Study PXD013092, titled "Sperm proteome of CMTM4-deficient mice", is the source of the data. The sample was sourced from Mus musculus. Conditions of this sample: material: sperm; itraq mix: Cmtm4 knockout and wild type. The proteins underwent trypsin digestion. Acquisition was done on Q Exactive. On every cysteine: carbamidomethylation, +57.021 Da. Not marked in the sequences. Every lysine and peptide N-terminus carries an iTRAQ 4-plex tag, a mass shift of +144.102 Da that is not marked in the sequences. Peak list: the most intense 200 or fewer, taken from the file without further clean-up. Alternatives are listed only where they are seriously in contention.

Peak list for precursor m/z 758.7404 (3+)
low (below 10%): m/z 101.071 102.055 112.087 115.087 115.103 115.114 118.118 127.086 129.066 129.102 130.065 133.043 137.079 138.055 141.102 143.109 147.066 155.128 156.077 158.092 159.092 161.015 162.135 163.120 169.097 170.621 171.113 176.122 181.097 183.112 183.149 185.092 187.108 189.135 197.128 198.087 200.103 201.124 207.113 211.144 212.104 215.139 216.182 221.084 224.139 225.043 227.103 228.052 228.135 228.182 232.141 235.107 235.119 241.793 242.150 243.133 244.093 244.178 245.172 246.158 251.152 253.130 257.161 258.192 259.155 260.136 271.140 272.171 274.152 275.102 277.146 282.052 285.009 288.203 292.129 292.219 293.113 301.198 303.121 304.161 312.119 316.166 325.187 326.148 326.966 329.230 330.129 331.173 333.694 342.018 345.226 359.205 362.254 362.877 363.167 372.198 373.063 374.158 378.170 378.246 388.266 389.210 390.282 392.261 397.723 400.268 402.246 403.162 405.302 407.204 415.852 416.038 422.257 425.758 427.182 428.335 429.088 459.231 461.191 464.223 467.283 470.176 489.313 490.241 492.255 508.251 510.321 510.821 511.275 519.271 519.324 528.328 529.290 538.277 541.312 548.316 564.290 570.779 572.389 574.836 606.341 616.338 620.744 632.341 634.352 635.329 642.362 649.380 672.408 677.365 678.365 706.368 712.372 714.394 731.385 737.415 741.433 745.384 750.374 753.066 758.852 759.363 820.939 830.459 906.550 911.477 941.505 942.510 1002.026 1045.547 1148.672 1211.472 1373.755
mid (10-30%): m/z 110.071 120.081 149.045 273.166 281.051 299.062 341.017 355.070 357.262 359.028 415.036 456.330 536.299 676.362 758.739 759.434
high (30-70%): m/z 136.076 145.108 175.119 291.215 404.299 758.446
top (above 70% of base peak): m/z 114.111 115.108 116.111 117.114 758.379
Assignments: 291.22 (y1) | 404.30 (y2) | 519.32 (y3) | 634.35 (y4) | 906.55 (y5) | 510.32 (y6^2+) | 1148.67 (y7) | 574.84 (y7^2+) | 273.17 (b1) | 564.29 (b3) | 635.33 (b4) | 706.37 (b5) | 820.94 (b11^2+) | 616.34 (y4-H2O) | 911.48 (y13-NH3^2+) | 245.17 (a1) | 536.30 (a3) | 678.37 (a5) | 753.07 (prec-NH3^3+) | 758.74 (prec^3+) | 271.14 (internal QAA) | 363.17 (internal YQA) | 101.07 (imm. Q) | 102.06 (imm. E) | 136.08 (imm. Y) | 145.11 (cleaved tag) | 114.11 (reporter ion) | 115.10 (reporter ion) | 115.11 (reporter ion) | 115.11 (reporter ion) | 116.11 (reporter ion) | 117.11 (reporter ion) | 118.12 (reporter ion isotope) | 137.08 (imm. Y isotope) | 292.22 (y1 isotope) | 405.30 (y2 isotope)
Proposed peptide: QYQAAYEQELKDDLK
Est. probability: 99%
Modifications: only the fixed ones
Elemental formula: C93[13C]9H160N23[15N]3O32
Calculated mass: 2273.1905 Da
Mass error: +3.9 ppm
Matched intensity: 39%
Bond coverage: 11 of 14
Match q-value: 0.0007
From protein: Annexin A3 (Anxa3, O35639)
Taxon: Mus musculus